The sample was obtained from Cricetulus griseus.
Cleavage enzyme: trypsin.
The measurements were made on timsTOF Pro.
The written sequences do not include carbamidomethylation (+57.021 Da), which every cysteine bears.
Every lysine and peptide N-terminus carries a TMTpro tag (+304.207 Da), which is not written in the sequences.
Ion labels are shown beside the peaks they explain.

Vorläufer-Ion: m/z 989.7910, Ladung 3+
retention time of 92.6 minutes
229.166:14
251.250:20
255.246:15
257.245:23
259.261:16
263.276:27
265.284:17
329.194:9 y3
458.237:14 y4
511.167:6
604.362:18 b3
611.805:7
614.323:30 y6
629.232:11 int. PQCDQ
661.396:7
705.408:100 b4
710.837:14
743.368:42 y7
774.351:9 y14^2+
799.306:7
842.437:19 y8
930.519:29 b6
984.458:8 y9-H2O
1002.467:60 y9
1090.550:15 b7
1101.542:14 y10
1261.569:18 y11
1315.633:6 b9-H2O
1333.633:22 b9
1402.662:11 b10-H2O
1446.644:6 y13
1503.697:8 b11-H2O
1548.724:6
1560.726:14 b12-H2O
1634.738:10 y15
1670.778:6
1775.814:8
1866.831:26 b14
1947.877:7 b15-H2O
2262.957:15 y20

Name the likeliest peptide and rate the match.
GIETPQCDQSTGQCVCVEGVEGPR
Certainty: very strong
Runners-up: none

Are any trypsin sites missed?
None were missed.